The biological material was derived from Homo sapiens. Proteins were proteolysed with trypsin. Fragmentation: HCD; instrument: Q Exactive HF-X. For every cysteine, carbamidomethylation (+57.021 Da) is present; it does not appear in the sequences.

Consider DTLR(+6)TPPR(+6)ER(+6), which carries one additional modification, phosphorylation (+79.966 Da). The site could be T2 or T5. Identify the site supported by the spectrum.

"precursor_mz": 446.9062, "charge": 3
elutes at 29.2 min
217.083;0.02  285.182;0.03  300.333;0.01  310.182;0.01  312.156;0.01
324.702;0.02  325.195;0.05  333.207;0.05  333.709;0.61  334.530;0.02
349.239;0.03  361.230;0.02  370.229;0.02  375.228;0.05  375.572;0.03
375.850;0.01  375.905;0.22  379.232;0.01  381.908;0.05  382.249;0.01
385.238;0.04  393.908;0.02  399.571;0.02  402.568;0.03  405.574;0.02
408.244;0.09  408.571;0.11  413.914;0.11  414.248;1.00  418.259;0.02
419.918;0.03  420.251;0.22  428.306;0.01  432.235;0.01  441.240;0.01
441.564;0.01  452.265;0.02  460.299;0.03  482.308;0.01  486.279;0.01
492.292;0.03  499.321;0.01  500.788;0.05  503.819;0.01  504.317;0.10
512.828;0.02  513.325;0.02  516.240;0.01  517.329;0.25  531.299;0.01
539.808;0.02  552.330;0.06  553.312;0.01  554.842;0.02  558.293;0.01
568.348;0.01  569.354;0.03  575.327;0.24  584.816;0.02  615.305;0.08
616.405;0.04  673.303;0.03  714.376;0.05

There is a fit between b2 at 217.083 and b4 at 492.292 and T5, and none between b2 at 217.083 and b4 at 492.292 and T2. DTLR(+6)T(ph)PPR(+6)ER(+6), modified at T5.

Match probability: 0.95
Interpreted peaks:
  414.25 parent-H3PO4+++
  333.71 y5++
  575.33 b5-H3PO4
  552.33 y4-NH3
  375.23 y6-H3PO4++
  325.20 y5-NH3++
  285.18 y4++
  492.29 b4
  673.30 b5
  569.35 y4
  217.08 b2
  513.33 y8-H3PO4++ M+1
  324.70 y5-H2O++
  512.83 y8-H3PO4++
  312.16 b3-H2O
  486.28 int PPR(+6)E
  310.18 y2